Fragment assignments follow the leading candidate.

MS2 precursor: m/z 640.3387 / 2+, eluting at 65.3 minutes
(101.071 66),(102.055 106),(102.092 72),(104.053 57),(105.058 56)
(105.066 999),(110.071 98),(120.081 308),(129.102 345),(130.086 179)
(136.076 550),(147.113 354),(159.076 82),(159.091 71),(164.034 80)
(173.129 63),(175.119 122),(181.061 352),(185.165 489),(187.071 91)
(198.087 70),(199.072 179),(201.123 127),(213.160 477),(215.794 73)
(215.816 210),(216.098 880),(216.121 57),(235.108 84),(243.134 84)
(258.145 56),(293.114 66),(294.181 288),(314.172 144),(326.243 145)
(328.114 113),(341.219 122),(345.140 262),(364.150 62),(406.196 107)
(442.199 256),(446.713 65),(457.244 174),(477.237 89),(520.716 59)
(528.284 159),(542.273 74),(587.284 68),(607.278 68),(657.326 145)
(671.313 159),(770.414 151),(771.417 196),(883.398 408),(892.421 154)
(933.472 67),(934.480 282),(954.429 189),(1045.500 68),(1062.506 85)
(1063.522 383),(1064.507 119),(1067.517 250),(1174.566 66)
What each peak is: 175.119 y1 +R | 542.273 y4 +GFY | 671.313 y5 +E | 883.398 y7 +PD | 442.199 y7²⁺ | 954.429 y8 +A | 1067.517 y9 +I | 213.160 b2 +LV | 326.243 b3 +I | 185.165 a2 | 102.055 E immonium | 120.081 F immonium | 136.076 Y immonium
Possible peptides: {"LVIAPDEGFYR": "99%"}
Molecular formula: C60H90N14O17
Calculated monoisotopic mass: 1278.6608 Da
Error: +1.6 ppm
Bond coverage: 6 of 10
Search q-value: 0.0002
Neutral mass: 1278.663 Da
Residues whose order the peaks leave open: L1-V2, P5-D6, G8-Y10

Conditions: Protein digestion was performed with trypsin. Setup: Q Exactive HF-X, HCD.